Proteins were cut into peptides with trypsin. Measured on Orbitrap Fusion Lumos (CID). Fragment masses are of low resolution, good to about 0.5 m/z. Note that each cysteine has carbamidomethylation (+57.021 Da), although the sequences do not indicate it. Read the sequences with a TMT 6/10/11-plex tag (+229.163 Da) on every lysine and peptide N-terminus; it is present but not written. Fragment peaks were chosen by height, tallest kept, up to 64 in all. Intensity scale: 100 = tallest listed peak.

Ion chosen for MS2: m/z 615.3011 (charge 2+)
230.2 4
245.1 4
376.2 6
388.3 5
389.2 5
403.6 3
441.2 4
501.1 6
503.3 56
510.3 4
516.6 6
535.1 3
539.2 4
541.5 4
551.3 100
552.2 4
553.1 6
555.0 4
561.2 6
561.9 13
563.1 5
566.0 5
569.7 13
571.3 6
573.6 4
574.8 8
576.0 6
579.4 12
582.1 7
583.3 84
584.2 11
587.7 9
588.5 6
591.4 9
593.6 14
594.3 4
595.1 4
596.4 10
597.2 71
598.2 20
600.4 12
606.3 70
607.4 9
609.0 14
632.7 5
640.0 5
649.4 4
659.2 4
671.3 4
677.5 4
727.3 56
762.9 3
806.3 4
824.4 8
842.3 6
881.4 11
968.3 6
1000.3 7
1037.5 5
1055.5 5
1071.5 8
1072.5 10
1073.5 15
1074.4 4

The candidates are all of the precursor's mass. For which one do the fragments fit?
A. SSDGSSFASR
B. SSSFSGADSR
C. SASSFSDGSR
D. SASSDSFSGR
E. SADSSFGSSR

E; SADSSFGSSR. The matched b and y ions number 3 for A, 2 for B, 5 for C, 6 for D and 11 for E.

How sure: secure
Identified fragments: 245.1 (y2-NH3), 389.2 (y4-NH3), 503.3 (b3), 553.1 (y5), 606.3 (p-H2O^2), 659.2 (b5-H2O), 677.5 (b5), 727.3 (y7), 806.3 (b6-H2O), 824.4 (b6), 842.3 (y8), 881.4 (b7), 1037.5 (b9-H2O), 1055.5 (b9)